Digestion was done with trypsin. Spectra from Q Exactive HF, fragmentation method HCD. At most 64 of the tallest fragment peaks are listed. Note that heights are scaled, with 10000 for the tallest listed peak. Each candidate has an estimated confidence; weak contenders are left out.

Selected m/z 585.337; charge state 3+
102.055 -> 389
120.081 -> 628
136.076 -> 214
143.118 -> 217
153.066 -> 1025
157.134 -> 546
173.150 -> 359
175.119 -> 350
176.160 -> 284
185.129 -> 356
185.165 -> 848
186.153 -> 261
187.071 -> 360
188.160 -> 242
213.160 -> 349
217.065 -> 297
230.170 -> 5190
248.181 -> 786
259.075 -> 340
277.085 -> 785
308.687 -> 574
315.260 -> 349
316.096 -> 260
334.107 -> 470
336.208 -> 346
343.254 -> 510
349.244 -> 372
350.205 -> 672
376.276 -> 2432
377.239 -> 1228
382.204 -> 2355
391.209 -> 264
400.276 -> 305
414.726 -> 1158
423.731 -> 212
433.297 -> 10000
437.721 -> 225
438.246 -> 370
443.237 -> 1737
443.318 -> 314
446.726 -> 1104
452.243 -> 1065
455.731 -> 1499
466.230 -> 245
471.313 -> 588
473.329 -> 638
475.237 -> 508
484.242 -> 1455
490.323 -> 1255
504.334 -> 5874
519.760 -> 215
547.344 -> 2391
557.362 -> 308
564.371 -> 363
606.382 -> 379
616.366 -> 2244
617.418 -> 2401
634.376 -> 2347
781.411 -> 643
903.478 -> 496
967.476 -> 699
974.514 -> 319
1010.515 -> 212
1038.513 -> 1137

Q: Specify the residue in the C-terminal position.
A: Lysine, symbol K.

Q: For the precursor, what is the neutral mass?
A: The expression (m/z − 1.00728) × 3 evaluates to 1752.989 Da.

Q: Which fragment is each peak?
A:
m/z 376.276: y1 +K[TMT6plex]
m/z 433.297: y2 +G
m/z 504.334: y3 +A
m/z 617.418: y4 +L
m/z 377.239: b1 +[TMT6plex]-F
m/z 490.323: b2 +L
m/z 547.344: b3 +G
m/z 634.376: b4 +S
m/z 781.411: b5 +M[Oxidation]
m/z 967.476: b7 +EG
m/z 1038.513: b8 +A
m/z 616.366: b4-H2O
m/z 903.478: b7-CH4SO
m/z 974.514: b8-CH4SO
m/z 349.244: a1
m/z 606.382: a4
m/z 1010.515: a8
m/z 157.134: internal-LA-CO
m/z 185.129: internal-LA
m/z 185.165: internal-VL-CO
m/z 187.071: internal-EG
m/z 213.160: internal-VL
m/z 259.075: internal-M[Oxidation]E-H2O
m/z 277.085: internal-M[Oxidation]E
m/z 316.096: internal-M[Oxidation]EG-H2O
m/z 334.107: internal-M[Oxidation]EG
m/z 102.055: Imm-E
m/z 120.081: Imm-F
m/z 230.170: tag ion

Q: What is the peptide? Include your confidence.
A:
  [TMT6plex]-FLGSM[Oxidation]EGAVLAGK[TMT6plex]: 99%

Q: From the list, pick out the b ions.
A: b1, b2, b3, b4, b5, b7 and b8.